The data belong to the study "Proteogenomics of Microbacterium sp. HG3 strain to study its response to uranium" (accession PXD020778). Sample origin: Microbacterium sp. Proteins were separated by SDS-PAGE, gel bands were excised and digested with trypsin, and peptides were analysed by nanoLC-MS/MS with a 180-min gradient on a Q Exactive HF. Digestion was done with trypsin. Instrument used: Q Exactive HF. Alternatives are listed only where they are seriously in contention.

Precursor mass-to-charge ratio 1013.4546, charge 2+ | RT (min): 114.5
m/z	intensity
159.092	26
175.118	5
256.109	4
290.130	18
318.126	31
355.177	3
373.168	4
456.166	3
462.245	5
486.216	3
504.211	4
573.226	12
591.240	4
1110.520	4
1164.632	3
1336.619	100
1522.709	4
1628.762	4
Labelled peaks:
* 175.118 = y1 +R
* 462.245 = y3 +TW
* 1110.520 = y9
* 1336.619 = y11 +PE
* 1522.709 = y13 +SV
* 318.126 = b2 +MW
* 504.211 = b3 +W
* 591.240 = b4 +S
* 573.226 = b4-H2O
* 290.130 = a2
* 373.168 = internal WW
* 159.092 = immonium W
Candidate peptides: {"MWWSVPEGVTEFDTWR": 0.90}
Modifications: none
Elemental formula: C95H128N22O26S
Theoretical neutral mass: 2024.9091 Da
Precursor error: -7.1 ppm
Share of listed intensity explained: 91%
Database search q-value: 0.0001
Observed mass: 2024.895 Da
Stretches of unproven order: M1-W2, P6-E7, G8-D13, T14-W15